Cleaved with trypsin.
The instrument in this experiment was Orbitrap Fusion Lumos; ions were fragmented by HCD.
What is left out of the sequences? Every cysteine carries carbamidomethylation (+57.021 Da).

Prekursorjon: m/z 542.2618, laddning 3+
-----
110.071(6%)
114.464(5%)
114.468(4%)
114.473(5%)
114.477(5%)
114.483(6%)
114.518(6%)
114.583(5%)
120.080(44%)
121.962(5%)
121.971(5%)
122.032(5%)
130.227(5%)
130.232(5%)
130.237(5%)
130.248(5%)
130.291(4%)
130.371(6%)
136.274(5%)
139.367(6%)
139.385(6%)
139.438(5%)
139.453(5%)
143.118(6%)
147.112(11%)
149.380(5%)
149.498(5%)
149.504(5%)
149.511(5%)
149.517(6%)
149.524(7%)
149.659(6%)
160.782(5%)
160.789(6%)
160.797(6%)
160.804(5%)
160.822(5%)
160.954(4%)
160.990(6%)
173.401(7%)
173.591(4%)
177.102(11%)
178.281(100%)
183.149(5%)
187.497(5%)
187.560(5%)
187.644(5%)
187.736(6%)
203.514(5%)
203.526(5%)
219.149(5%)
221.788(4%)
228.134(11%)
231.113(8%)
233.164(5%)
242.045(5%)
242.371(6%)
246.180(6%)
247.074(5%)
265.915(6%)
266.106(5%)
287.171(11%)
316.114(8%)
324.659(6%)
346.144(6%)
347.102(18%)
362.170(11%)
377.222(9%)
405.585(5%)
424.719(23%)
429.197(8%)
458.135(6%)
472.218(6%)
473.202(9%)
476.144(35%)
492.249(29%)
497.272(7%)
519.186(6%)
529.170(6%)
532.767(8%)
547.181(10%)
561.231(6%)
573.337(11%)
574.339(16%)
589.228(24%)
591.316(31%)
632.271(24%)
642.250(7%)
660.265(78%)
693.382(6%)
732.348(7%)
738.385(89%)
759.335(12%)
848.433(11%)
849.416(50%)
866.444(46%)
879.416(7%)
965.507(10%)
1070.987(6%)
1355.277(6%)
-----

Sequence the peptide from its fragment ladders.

Precursor record: m/z 542.2618 | charge 3+ | neutral mass 1623.764 Da.

y-ion ladder, read starting at the C-terminus, from H2O plus a proton (19.018):
y1 147.112: +128.094 = K
y2 246.180: +99.068 = V
y3 377.222: +131.042 = M
y4 492.249: +115.027 = D
y5 591.316: +99.067 = V
y6 738.385: +147.069 = F
y7 866.444: +128.059 = Q
y8 965.507: +99.063 = V
Step from the final y ion to the whole peptide (MH+): 659.26 = residues not identified by this step

b ladder as read from the N-terminus, with a proton (1.007) as the base:
b? 347.102: +346.095 = maybe C(+57.02) + W; order not shown
b? 476.144: +129.042 = E
b? 589.228: +113.084 = L/I
b? 660.265: +71.037 = A
b? 759.335: +99.070 = V

What the steps support is <346.095>ELAVQFVDMVK; they leave the rest open. L stands for leucine or isoleucine, which have the same mass.

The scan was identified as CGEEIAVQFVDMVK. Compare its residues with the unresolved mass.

346.095: C(cam)GE, 346.095 by calculation
Total: 1623.764 Da calculated, 1623.764 Da from the precursor.

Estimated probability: 0.99
Explained peaks:
738.385 → y6+
660.265 → b6+
849.416 → y7-NH3+
866.444 → y7+
120.080 → immonium F
476.144 → b4+
591.316 → y5+
492.249 → y4+
589.228 → b5+
632.271 → a6+
424.719 → y7-H2O++
347.102 → b3+
759.335 → b7+
228.134 → int(VQ)
362.170 → int(FVD)
147.112 → y1+
848.433 → y7-H2O+
965.507 → y8+
377.222 → y3+
316.114 → int(GEE)
429.197 → int(GEEI)
642.250 → b6-H2O+
346.144 → int(VDM)
246.180 → y2+
561.231 → a5+
458.135 → b4-H2O+
247.074 → int(DM)